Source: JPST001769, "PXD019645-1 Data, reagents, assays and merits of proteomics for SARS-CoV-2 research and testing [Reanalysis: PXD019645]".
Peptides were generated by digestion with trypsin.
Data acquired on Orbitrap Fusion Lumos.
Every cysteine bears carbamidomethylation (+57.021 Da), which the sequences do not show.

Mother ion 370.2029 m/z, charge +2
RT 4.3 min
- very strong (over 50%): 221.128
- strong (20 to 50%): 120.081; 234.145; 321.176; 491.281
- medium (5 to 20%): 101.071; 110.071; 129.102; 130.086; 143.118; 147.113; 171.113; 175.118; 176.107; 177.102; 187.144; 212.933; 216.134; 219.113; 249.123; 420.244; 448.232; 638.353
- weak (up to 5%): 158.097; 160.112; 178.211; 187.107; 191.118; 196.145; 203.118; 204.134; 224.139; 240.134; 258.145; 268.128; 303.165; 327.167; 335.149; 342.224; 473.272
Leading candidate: TFAVSSK (99%)
Elemental formula: C33H54N8O11 | Matched intensity: 77% | Bond coverage: 6 of 6 | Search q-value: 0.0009 | Precursor neutral mass: 738.391 Da | Residues the ladder does not order: none
Peak labels: 147.113 (y1), 234.145 (y2), 321.176 (y3), 420.244 (y4), 491.281 (y5), 638.353 (y6), 249.123 (b2), 129.102 (y1-H2O), 130.086 (y1-NH3), 216.134 (y2-H2O), 303.165 (y3-H2O), 473.272 (y5-H2O), 221.128 (a2), 143.118 (AV-CO internal), 171.113 (AV internal), 187.107 (VS internal), 191.118 (FA-CO internal), 219.113 (FA internal), 240.134 (AVS-H2O internal), 258.145 (AVS internal), 120.081 (imm(F))